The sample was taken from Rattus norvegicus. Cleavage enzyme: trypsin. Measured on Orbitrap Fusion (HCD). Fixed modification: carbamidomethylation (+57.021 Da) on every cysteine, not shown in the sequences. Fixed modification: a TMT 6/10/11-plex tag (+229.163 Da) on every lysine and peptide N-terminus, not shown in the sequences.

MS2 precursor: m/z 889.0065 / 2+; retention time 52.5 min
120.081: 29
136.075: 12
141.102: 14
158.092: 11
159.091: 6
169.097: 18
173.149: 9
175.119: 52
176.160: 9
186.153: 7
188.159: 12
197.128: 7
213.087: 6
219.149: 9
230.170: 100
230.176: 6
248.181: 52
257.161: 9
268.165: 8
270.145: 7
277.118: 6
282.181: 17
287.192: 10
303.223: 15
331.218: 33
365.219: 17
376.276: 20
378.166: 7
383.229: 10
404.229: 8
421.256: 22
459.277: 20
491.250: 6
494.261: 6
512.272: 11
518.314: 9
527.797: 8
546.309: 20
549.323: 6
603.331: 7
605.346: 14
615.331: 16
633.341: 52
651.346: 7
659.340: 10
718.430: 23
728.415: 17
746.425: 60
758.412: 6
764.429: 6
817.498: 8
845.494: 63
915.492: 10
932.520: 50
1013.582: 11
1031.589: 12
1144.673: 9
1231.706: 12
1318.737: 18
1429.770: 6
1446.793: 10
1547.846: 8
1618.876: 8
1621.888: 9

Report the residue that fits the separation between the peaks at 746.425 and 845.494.
The peaks are 99.069 apart, matching valine (V) with residue mass 99.068.

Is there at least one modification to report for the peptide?
Negative.

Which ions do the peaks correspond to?
175.119 = y1 +R, 421.256 = y3 +FV, 651.346 = y5 +TE, 764.429 = y6 +L, 932.520 = y8 +PA, 1031.589 = y9 +V, 1144.673 = y10 +L, 1231.706 = y11 +S, 1318.737 = y12 +S, 1446.793 = y13 +Q, 331.218 = b1 +T, 459.277 = b2 +Q, 546.309 = b3 +S, 633.341 = b4 +S, 746.425 = b5 +L, 845.494 = b6 +V, 1013.582 = b8 +PA, 158.092 = y1-NH3, 257.161 = y2-NH3, 404.229 = y3-NH3, 915.492 = y8-NH3, 1429.770 = y13-NH3, 615.331 = b4-H2O, 728.415 = b5-H2O, 303.223 = a1, 518.314 = a3, 605.346 = a4, 718.430 = a5, 817.498 = a6, 141.102 = internal-PA-CO, 169.097 = internal-PA, 197.128 = internal-VP, 268.165 = internal-VPA, 277.118 = internal-EF, 282.181 = internal-PAL, 378.166 = internal-TEF, 383.229 = internal-PALT, 491.250 = internal-LTEF, 512.272 = internal-PALTE, 659.340 = internal-PALTEF, 120.081 = F immonium, 230.170 = intact tag

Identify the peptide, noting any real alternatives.
TQSSLVPALTEFVR, almost certain, 99%

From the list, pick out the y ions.
y1, y3, y5, y6, y8, y9, y10, y11, y12 and y13.

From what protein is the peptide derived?
Protein CutA (Cuta, Q6MGD0), residues 123 to 136.

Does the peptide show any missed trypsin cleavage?
None.

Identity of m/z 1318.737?
At m/z 1318.737: y12, corresponding to the last 12 residues (SSLVPALTEFVR), charge 1+.